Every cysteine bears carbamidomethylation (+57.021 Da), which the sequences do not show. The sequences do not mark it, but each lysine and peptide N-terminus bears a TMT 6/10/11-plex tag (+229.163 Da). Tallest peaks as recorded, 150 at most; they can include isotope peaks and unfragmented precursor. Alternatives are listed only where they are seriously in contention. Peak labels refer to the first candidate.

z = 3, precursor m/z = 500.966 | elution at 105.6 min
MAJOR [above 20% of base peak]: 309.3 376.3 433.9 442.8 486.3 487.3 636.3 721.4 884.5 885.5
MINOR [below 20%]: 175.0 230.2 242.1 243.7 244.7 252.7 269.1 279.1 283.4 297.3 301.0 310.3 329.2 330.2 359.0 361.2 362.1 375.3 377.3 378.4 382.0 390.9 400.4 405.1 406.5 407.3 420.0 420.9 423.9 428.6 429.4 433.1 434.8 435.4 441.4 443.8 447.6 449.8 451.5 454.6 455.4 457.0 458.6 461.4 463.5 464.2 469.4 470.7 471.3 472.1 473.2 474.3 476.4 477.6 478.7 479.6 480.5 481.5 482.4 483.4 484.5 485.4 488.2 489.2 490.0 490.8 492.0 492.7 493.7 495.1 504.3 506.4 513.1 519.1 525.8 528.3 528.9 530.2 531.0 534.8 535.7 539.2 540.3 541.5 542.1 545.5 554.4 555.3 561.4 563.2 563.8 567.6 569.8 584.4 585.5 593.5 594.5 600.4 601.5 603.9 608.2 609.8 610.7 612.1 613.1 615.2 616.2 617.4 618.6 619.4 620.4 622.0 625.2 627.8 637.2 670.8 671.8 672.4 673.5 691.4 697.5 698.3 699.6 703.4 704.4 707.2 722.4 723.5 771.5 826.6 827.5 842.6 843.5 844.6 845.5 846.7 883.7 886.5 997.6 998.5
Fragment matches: y(2)++ at 252.7 | y(3)++ at 309.3 | b(1) at 329.2 | y(1) at 376.3 | y(1) isotope at 377.3 | y(4)++ at 390.9 | b(6)-H2O++ at 433.9 | b(6)++ at 442.8 | y(2)-H2O at 486.3 | y(2)-NH3 at 487.3 | y(2)-NH3 isotope at 488.2 | precursor-H2O+++ at 495.1 | y(2) at 504.3 | b(8)++ at 563.2 | y(3) at 617.4 | b(4) at 620.4 | b(5)-H2O at 703.4 | b(5)-H2O isotope at 704.4 | b(5) at 721.4 | b(5) isotope at 722.4 | b(6) at 884.5 | b(6) isotope at 885.5 | b(7) at 997.6 | b(7) isotope at 998.5
Best candidate: VYGATYLQK (99%)
Modifications: only the fixed ones
Theoretical neutral mass: 1499.8754 Da
Source protein: Neurofibromin (NF1, P21359)
Residues: 1291-1299

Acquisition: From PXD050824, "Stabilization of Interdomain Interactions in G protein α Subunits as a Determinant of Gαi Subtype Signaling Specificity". The material is from Homo sapiens. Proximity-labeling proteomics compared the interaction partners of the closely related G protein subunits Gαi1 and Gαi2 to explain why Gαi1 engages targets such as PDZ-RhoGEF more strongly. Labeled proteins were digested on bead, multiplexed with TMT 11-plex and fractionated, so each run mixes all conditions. The peptides result from digestion with trypsin. Instrument and fragmentation method: Orbitrap Fusion, CID. Fragments were measured at unit resolution, so match them within 0.5 m/z.